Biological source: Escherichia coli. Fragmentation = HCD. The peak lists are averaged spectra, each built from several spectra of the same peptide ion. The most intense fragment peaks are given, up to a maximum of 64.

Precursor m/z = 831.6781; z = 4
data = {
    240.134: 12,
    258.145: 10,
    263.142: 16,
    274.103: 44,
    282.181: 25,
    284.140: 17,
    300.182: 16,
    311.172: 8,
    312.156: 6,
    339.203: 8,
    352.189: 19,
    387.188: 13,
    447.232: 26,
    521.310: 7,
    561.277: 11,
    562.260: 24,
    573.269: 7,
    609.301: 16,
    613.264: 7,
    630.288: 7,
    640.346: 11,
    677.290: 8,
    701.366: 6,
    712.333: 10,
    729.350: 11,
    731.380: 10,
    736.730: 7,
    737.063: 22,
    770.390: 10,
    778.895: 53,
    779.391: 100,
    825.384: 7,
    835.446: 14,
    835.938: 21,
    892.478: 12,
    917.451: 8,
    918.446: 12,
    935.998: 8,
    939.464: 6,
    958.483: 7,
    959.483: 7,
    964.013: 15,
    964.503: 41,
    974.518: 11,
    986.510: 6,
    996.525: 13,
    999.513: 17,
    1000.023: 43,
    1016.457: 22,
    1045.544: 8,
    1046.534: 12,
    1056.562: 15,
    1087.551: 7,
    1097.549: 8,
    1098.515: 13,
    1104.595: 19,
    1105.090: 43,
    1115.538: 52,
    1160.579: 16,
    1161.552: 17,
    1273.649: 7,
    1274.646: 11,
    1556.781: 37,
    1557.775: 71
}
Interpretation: SGELPVDNFGVPLAGSLIPWIDKQLDN[Deamidated]GQSR (almost certain, 99%)
Calculated mass: 3322.6834 Da; Share of listed intensity explained: 66%; Cleavages seen: 18 of 30; Source protein: Aspartate-semialdehyde dehydrogenase (asd, P0A9Q9); Protein's organism: Escherichia coli; Order taken from the database: S1-E3, P5-G10, P19-W20, Q24-L25, G28-R31
Assignments:
  240.134 int GSL-H2O
  258.145 int GSL
  274.103 b3
  282.181 int PLA
  284.140 int PW
  312.156 int PVD
  339.203 int PLAG
  387.188 b4
  447.232 y4
  562.260 y5
  573.269 int PVDNF
  630.288 int PVDNFG
  640.346 int PWIDK
  677.290 y6
  737.063 y20^3+
  770.390 y13-H2O^2+
  779.391 y13^2+
  835.938 y14^2+
  892.478 y15^2+
  918.446 y8
  935.998 y16^2+
  964.503 y17^2+
  1000.023 y18^2+
  1016.457 b10
  1046.534 y9
  1056.562 y19^2+
  1087.551 a11
  1097.549 b11-H2O
  1098.515 b11-NH3
  1105.090 y20^2+
  1115.538 b11
  1161.552 y10
  1274.646 y11
  1557.775 y13